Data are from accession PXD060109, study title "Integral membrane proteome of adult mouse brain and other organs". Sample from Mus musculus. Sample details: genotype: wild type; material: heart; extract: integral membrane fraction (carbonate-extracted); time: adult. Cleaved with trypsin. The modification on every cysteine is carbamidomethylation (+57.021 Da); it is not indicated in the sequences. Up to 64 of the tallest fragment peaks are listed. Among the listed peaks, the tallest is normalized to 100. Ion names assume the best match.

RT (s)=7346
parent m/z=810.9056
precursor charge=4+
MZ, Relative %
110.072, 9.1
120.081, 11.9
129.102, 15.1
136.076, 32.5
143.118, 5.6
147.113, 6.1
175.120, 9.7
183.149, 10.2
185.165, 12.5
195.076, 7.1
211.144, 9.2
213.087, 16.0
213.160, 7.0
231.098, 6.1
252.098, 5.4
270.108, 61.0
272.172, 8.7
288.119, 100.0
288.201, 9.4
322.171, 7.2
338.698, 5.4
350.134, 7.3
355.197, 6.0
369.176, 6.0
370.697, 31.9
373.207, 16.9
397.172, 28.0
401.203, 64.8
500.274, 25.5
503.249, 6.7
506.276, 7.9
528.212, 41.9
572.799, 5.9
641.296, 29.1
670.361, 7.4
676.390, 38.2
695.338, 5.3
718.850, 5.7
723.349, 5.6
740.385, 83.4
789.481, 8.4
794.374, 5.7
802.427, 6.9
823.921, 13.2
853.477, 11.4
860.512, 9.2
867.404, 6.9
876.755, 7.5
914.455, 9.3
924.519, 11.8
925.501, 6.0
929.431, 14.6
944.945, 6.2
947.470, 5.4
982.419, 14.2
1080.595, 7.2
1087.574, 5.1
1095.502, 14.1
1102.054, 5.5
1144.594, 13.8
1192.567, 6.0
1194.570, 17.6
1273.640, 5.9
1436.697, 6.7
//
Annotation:
ion	m/z
y1+	175.120
y4+	506.276
y5++	322.171
y6+	740.385
y6++	370.697
y7+	853.477
y9+	1087.574
y10+	1144.594
y10++	572.799
y11+	1273.640
y12+	1436.697
y12++	718.850
y14++	823.921
y24+++	876.755
y25+++	914.455
y26+++	947.470
b2+	231.098
b3+	288.119
b4+	401.203
b5+	500.274
b23++	1194.570
y6-CH4SO+	676.390
y6-CH4SO++	338.698
y8-CH4SO+	860.512
y10-CH4SO+	1080.595
b2-H2O+	213.087
b3-H2O+	270.108
a4+	373.207
int. PI-CO	183.149
int. IV-CO	185.165
int. PI	211.144
int. IV	213.160
int. YEG	350.134
int. PIYE	503.249
Imm-H	110.072
Imm-Y	136.076
Putative peptide: [Formyl]-TTGIVLDSGDGVTHNVPIYEGYALPHAIM[Oxidation]R (high)
Monoisotopic mass: 3239.5921 Da
Mass error: +0.4 ppm
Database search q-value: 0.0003
Observed mass: 3239.593 Da
Residues whose order the peaks leave open: T1-T2, D7-V16, P17-I18, Y22-A23, A27-M29